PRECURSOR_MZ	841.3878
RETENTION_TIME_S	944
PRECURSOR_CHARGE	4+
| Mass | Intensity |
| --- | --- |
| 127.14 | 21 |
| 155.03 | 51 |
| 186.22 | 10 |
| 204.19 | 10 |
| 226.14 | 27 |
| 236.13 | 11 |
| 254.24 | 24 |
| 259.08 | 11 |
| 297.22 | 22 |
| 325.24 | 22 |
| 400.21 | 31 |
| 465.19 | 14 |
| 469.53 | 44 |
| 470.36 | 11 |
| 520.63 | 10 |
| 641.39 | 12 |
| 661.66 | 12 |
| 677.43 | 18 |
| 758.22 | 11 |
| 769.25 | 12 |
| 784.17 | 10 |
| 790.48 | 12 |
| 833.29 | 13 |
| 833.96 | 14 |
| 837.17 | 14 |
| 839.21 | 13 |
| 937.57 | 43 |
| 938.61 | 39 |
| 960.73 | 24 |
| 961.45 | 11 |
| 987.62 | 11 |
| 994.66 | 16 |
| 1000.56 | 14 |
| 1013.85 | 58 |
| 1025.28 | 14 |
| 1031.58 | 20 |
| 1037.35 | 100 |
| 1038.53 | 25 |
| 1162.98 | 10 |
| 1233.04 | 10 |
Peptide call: GPVAGTGEDSESSSKEESDSEEETPAQIKPVGK picked at isotope +1 (low); or GPVAGTGEDSESSSKEESDSEEETPAQ(+0.98)IKPVGK (very low)
Peak assignments for the leading candidate: 127.14 [a(2)]; 155.03 [b(2)]; 186.22 [y(2)-18]; 204.19 [y(2)]; 226.14 [a(3)]; 236.13 [b(3)-18]; 254.24 [b(3)]; 297.22 [a(4)]; 325.24 [b(4)]; 400.21 [y(4)]; 465.19 [b(6)-18]; 469.53 [y(9)^2]; 641.39 [y(6)]; 769.25 [y(7)]; 784.17 [b(9)]; 937.57 [y(9)]; 1000.56 [b(11)]

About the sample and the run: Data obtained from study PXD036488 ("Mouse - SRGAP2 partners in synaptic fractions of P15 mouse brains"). The specimen is from Mus musculus. Sample conditions: strain: Swiss; material: brain synaptic membrane fraction; time: postnatal day 15; extract: co-immunoprecipitation, on-bead tryptic digest. Enzyme: trypsin. Instrument and fragmentation method: Orbitrap Fusion, HCD. Fragments were measured at unit resolution, so match them within 0.5 m/z.